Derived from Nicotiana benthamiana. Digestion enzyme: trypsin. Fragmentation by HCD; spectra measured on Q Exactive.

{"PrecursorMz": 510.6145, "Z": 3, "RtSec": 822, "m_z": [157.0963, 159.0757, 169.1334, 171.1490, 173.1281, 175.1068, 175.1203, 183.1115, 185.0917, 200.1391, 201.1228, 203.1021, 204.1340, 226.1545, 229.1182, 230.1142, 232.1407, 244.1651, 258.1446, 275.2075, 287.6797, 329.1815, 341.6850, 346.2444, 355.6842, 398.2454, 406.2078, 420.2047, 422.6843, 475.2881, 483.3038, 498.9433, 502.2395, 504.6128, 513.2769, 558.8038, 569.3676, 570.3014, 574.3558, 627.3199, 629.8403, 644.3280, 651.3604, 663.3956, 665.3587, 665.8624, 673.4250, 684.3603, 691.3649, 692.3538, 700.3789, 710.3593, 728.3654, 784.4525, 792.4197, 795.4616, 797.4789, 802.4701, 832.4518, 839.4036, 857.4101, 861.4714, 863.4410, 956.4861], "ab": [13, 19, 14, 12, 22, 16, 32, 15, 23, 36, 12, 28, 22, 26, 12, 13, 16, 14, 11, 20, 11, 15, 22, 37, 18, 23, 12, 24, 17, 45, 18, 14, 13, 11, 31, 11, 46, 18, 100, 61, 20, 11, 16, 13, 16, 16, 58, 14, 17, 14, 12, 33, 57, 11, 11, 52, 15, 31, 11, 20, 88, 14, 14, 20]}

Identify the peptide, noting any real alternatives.
RIQDGGTEVVEAKK (0.99)

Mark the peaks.
275.2075  y2
346.2444  y3
475.2881  y4
574.3558  y5
287.6797  y5++
673.4250  y6
802.4701  y7
398.2454  b3
513.2769  b4
570.3014  b5
627.3199  b6
728.3654  b7
857.4101  b8
956.4861  b9
692.3538  b13++
784.4525  y7-H2O
710.3593  b7-H2O
355.6842  b7-H2O++
839.4036  b8-H2O
420.2047  b8-H2O++
504.6128  parent-H2O+++
159.0757  int GT
200.1391  int AK
201.1228  int EV-CO
229.1182  int EV
329.1815  int EAK

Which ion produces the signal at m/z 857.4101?
m/z 857.4101 is b8: the first 8 residues (RIQDGGTE), charge 1+.

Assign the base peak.
m/z 574.3558 is labelled y5, which refers to the last 5 residues (VEAKK), charge 1+.

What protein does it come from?
malate dehydrogenase (LOC104228472, A0A1U7WX30, Nicotiana sylvestris), residues 250 to 263 (shared; other genes: 2).

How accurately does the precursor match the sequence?
The computed m/z is 510.6142; the error is therefore +0.5 ppm.